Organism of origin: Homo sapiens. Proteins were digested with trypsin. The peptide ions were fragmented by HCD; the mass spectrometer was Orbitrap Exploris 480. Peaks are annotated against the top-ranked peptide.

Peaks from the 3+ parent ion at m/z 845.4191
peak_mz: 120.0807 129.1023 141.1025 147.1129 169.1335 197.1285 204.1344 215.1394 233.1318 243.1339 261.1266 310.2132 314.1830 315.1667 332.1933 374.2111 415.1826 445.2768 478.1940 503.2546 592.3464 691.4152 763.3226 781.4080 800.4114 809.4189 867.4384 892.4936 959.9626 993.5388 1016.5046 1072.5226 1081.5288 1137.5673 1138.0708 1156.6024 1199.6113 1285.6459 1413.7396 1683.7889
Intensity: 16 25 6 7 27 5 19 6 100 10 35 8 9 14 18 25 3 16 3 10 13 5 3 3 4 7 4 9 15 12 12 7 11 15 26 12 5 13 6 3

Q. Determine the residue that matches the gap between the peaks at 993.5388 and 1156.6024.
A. Gap 163.0636: tyrosine (Y), residue mass 163.0633.

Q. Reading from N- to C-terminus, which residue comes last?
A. The residue is lysine (K).

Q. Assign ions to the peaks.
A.
mz,ion
147.1129,y1 +K
204.1344,y2 +G
332.1933,y3 +Q
445.2768,y4 +L
592.3464,y5 +F
691.4152,y6 +V
892.4936,y8 +SN
993.5388,y9 +T
1156.6024,y10 +Y
1285.6459,y11 +E
1413.7396,y12 +K
809.4189,y14^2 +GF
959.9626,y17^2 +GED
1016.5046,y18^2 +L
1137.5673,y20^2 +LE
261.1266,b2 +M(ox)I
374.2111,b3 +L
503.2546,b4 +E
129.1023,y1-H2O
314.1830,y3-H2O
315.1667,y3-NH3
800.4114,y14-H2O^2
1072.5226,y19-NH3^2
197.1285,b2-CH4SO
310.2132,b3-CH4SO
233.1318,a2
215.1394,internal LE-CO
243.1339,internal LE
415.1826,internal LGED
120.0807,imm. F
1138.0708,y20^2 M+1

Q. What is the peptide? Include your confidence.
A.
* M(ox)ILELGEDGFKEYTSNVFLQGK: confident

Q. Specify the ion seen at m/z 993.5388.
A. m/z: 993.5388 | Ion: y9 | Description: the last 9 residues (TSNVFLQGK), charge 1+

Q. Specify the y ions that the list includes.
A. y1, y2, y3, y4, y5, y6, y8, y9, y10, y11, y12, y14, y17, y18 and y20.

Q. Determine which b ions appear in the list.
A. b2, b3 and b4.

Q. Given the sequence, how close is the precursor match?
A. The error is -2.2 ppm relative to the theoretical m/z of 845.4210.